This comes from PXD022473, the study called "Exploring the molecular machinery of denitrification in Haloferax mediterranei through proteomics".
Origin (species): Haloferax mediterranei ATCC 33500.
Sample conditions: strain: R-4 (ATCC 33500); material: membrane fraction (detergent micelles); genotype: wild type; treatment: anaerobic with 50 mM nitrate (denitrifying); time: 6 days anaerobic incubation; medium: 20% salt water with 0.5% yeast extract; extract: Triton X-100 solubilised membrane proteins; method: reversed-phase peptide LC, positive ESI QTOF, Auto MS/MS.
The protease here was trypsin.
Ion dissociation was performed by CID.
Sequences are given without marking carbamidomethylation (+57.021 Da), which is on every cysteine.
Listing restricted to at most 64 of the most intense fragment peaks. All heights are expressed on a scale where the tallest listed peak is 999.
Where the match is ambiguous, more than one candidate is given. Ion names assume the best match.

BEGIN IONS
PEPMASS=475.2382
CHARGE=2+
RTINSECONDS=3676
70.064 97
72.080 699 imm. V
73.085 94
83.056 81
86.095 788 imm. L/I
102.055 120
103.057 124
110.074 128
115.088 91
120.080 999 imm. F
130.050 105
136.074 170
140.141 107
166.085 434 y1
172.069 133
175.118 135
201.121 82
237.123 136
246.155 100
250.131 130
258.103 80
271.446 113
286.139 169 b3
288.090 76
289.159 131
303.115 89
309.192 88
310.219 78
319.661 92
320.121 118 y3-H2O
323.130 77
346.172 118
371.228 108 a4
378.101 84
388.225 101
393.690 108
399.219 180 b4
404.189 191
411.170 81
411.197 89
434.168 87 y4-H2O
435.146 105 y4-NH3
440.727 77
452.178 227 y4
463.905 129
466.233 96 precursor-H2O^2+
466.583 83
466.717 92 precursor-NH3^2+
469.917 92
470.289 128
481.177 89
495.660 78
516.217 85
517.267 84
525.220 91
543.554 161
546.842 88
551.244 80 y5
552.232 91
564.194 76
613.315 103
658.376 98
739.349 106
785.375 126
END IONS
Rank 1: VADIVNGDF, probability 99%
Mods: none | Formula: C42H64N10O15 | Theoretical neutral mass: 948.4553 Da | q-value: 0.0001 | Residues the ladder does not order: V1-D3, N6-D8